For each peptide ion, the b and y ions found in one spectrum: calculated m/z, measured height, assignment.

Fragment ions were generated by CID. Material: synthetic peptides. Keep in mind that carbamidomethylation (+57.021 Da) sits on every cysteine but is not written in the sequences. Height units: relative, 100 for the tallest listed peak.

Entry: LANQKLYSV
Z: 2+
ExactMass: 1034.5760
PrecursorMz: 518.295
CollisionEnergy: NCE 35
productMz: [185.128, 205.118, 278.166, 299.171, 334.708, 368.182, 369.213, 416.240, 426.235, 427.230, 459.756, 461.753, 481.266, 555.325, 609.361, 668.409, 737.419, 831.472, 851.462, 918.504, 922.499]
i: [19, 57, 1, 7, 1, 23, 5, 6, 76, 18, 66, 8, 9, 12, 29, 38, 16, 100, 63, 28, 8]
annotation: ["b2", "y2", "b5 2+", "b3", "b6 2+", "y3", "y6 2+", "b7 2+", "y7 2+", "b4", "b8 2+", "y8 2+", "y4", "b5", "y5", "b6", "y6", "b7", "y7", "b8", "y8"]

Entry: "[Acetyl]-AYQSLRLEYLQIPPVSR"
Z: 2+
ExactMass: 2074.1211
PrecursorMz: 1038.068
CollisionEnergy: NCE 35
productMz: [361.219, 405.177, 458.272, 492.209, 502.264, 555.325, 605.293, 657.874, 668.409, 735.925, 760.909, 761.394, 792.467, 796.468, 835.983, 857.962, 874.478, 900.012, 909.552, 981.544, 1003.521, 1072.615, 1166.584, 1201.658, 1279.668, 1314.742, 1407.727, 1520.811, 1617.864, 1813.985, 1901.017]
i: [6, 5, 6, 6, 1, 100, 5, 1, 17, 7, 3, 24, 12, 17, 12, 6, 11, 6, 21, 8, 69, 89, 17, 27, 15, 49, 53, 98, 2, 3, 11]
annotation: ["y3", "b3", "y4", "b4", "b8 2+", "y5", "b5", "y11 2+", "y6", "y12 2+", "b12 2+", "b6", "y13 2+", "y7", "y14 2+", "b14 2+", "b7", "y15 2+", "y8", "y16 2+", "b8", "y9", "b9", "y10", "b10", "y11", "b11", "b12", "b13", "b15", "b16"]

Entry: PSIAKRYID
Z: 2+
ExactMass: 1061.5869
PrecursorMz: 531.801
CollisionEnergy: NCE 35
productMz: [185.092, 247.129, 249.158, 298.176, 369.213, 383.216, 408.740, 439.758, 465.282, 483.274, 497.308, 566.293, 653.409, 694.388, 765.425, 816.473, 878.509, 965.541]
i: [8, 1, 2, 7, 6, 3, 5, 23, 100, 36, 2, 13, 5, 18, 29, 3, 11, 5]
annotation: ["b2", "y2", "b5 2+", "b3", "b4", "y6 2+", "b7 2+", "y7 2+", "b8 2+", "y8 2+", "b5", "y4", "b6", "y5", "y6", "b7", "y7", "y8"]

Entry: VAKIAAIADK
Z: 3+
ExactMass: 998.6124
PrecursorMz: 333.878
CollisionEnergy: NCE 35
productMz: [147.113, 167.092, 171.113, 223.634, 242.168, 259.153, 262.140, 277.687, 299.208, 369.747, 412.292, 415.261, 427.261, 446.261, 450.779, 483.329, 517.298, 554.366, 588.335, 667.450, 701.419]
i: [11, 2, 6, 17, 3, 5, 7, 13, 4, 5, 3, 29, 3, 19, 100, 5, 5, 24, 2, 1, 3]
annotation: ["y1", "y3 2+", "b2", "y4 2+", "b5 2+", "y5 2+", "y2", "b6 2+", "b3", "b8 2+", "b4", "y8 2+", "b9 2+", "y4", "y9 2+", "b5", "y5", "b6", "y6", "b7", "y7"]

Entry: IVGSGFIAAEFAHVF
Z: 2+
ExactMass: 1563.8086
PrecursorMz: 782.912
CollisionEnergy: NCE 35
productMz: [270.181, 357.213, 402.214, 414.235, 473.251, 561.303, 576.298, 604.809, 620.319, 648.325, 650.838, 674.387, 676.835, 700.372, 726.370, 745.424, 749.362, 816.461, 820.399, 891.436, 945.504, 1004.520, 1092.572, 1151.588, 1163.609, 1208.610, 1295.642, 1300.668, 1352.663]
i: [2, 2, 6, 1, 3, 6, 2, 2, 28, 3, 14, 9, 9, 100, 12, 9, 16, 5, 19, 34, 37, 18, 4, 7, 5, 6, 3, 6, 15]
annotation: ["b3", "b4", "y3", "b5", "y4", "b6", "y10 2+", "y11 2+", "y5", "y12 2+", "b13 2+", "b7", "y13 2+", "b14 2+", "y14 2+", "b8", "y6", "b9", "y7", "y8", "b10", "y9", "b11", "y10", "b12", "y11", "y12", "b13", "y13"]

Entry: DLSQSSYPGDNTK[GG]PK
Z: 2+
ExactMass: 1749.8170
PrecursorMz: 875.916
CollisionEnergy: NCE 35
productMz: [444.209, 486.303, 531.241, 587.351, 618.273, 701.394, 718.344, 754.337, 761.860, 781.336, 816.421, 818.402, 970.495, 1050.438, 1133.559, 1220.591, 1307.623, 1507.666]
i: [1, 3, 3, 2, 2, 8, 3, 1, 12, 12, 1, 6, 100, 2, 13, 8, 8, 9]
annotation: ["b4", "y3", "b5", "y4", "b6", "y5", "y12 2+", "b13 2+", "y13 2+", "b7", "y6", "y14 2+", "y8", "b10", "y9", "y10", "y11", "b13"]

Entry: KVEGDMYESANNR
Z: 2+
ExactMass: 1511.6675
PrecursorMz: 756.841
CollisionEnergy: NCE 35
productMz: [228.171, 289.162, 357.213, 403.205, 414.235, 474.242, 476.708, 529.262, 550.227, 561.274, 578.738, 643.259, 660.302, 690.317, 692.794, 823.365, 853.380, 952.408, 984.420, 1039.440, 1099.447, 1110.477, 1156.469, 1224.520, 1285.511, 1338.563, 1384.580]
i: [3, 3, 14, 10, 3, 16, 3, 35, 2, 71, 2, 6, 14, 52, 12, 21, 66, 31, 100, 6, 18, 8, 84, 3, 99, 4, 44]
annotation: ["b2", "y2", "b3", "y3", "b4", "y4", "b8 2+", "b5", "y9 2+", "y5", "y10 2+", "y11 2+", "b6", "y6", "y12 2+", "b7", "y7", "b8", "y8", "b9", "y9", "b10", "y10", "b11", "y11", "b12", "y12"]

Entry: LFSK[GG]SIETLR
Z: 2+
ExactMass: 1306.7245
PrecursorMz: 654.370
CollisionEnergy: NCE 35
productMz: [261.160, 288.203, 348.192, 389.251, 480.777, 518.293, 524.293, 590.330, 597.828, 631.377, 677.362, 718.409, 790.446, 919.488, 960.547, 1020.536, 1047.579, 1133.620]
i: [7, 5, 4, 22, 9, 30, 100, 13, 32, 20, 6, 63, 12, 11, 12, 4, 32, 9]
annotation: ["b2", "y2", "b3", "y3", "y7 2+", "y4", "y8 2+", "b4", "y9 2+", "y5", "b5", "y6", "b6", "b7", "y7", "b8", "y8", "b9"]

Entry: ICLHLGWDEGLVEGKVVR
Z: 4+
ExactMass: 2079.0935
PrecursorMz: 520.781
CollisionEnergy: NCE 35
productMz: [251.179, 274.187, 279.690, 319.178, 344.211, 373.256, 393.745, 400.891, 440.729, 450.287, 462.917, 478.798, 498.242, 501.351, 524.265, 543.319, 558.372, 562.763, 565.306, 591.274, 600.833, 603.000, 637.349, 656.344, 687.415, 694.370, 722.383, 761.872, 778.925, 786.483, 847.455, 880.450]
i: [3, 5, 5, 1, 1, 3, 3, 1, 2, 2, 2, 11, 7, 3, 2, 8, 4, 2, 8, 3, 20, 63, 3, 100, 5, 13, 24, 1, 13, 2, 2, 1]
annotation: ["y4 2+", "y2", "y5 2+", "b5 2+", "y6 2+", "y3", "y7 2+", "y11 3+", "b7 2+", "y8 2+", "y12 3+", "y9 2+", "b8 2+", "y4", "b4", "y10 2+", "y5", "b9 2+", "y15 3+", "b10 2+", "y11 2+", "y16 3+", "b5", "y17 3+", "y6", "b6", "y13 2+", "b13 2+", "y14 2+", "y7", "y15 2+", "b7"]

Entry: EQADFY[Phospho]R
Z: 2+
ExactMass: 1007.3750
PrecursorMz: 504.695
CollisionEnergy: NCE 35
productMz: [175.119, 258.108, 329.146, 340.626, 376.144, 418.149, 440.173, 444.173, 565.217, 591.241, 680.244, 751.281, 834.271, 879.340]
i: [10, 8, 4, 2, 10, 88, 3, 2, 95, 1, 100, 88, 1, 1]
annotation: ["y1", "b2", "b3", "y4 2+", "y5 2+", "y2", "y6 2+", "b4", "y3", "b5", "y4", "y5", "b6", "y6"]

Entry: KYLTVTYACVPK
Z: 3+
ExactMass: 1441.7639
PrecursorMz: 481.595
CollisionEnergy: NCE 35
productMz: [244.166, 252.136, 287.655, 303.186, 343.234, 353.710, 369.186, 405.250, 419.710, 435.242, 469.244, 470.761, 503.265, 506.297, 519.768, 550.776, 574.302, 576.310, 600.310, 605.366, 648.836, 657.842, 706.413, 737.365, 838.413, 869.477]
i: [17, 3, 9, 1, 6, 55, 63, 3, 100, 10, 2, 46, 41, 9, 2, 5, 71, 4, 22, 71, 14, 3, 37, 59, 13, 7]
annotation: ["y2", "y4 2+", "y5 2+", "b5 2+", "y3", "b6 2+", "y6 2+", "b3", "y7 2+", "b7 2+", "y8 2+", "b8 2+", "y4", "b4", "y9 2+", "b9 2+", "y5", "y10 2+", "b10 2+", "b5", "b11 2+", "y11 2+", "b6", "y6", "y7", "b7"]